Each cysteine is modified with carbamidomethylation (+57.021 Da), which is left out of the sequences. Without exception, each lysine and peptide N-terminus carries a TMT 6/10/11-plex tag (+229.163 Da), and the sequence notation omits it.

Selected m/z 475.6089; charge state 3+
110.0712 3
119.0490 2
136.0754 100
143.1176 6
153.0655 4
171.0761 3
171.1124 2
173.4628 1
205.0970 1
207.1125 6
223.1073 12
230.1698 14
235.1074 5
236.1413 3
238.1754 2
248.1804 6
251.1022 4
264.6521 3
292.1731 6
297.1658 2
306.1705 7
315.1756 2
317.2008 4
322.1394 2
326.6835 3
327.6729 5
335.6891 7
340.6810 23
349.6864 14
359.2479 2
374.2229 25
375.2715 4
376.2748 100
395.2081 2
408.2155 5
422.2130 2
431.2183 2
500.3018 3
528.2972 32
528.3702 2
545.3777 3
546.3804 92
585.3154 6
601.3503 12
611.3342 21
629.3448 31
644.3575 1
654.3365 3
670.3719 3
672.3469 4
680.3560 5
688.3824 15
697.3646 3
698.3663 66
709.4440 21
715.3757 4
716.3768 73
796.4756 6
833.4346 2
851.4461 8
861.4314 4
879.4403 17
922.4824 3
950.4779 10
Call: SGPGTSYAVK
Assignment confidence: near certain
Modifications: only the fixed ones; Elemental formula: C58[13C]8H107N13[15N]2O19; Monoisotopic mass: 1423.8077 Da; Matched intensity: 83%; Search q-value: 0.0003; Organism: Chaetomium thermophilum; Neutral mass: 1423.805 Da
Ions assigned:
- 136.0754: immonium Y
- 143.1176: int AV-28
- 171.1124: int AV
- 207.1125: int YA-28
- 223.1073: int SY-28
- 230.1698: intact tag
- 235.1074: int YA
- 238.1754: y2^2
- 251.1022: int SY
- 317.2008: b1
- 322.1394: int SYA
- 359.2479: y1-17
- 374.2229: b2
- 376.2748: y1
- 500.3018: a4
- 528.2972: b4
- 528.3702: y3-18
- 546.3804: y3
- 601.3503: a5
- 611.3342: b5-18
- 629.3448: b5
- 688.3824: a6
- 698.3663: b6-18
- 709.4440: y4
- 716.3768: b6
- 796.4756: y5
- 851.4461: a7
- 861.4314: b7-18
- 879.4403: b7
- 922.4824: a8
- 950.4779: b8

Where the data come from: The analysed material came from Thermochaetoides thermophila. Proteolytic enzyme: trypsin. Fragmentation was carried out by HCD, with Q Exactive Plus as the instrument.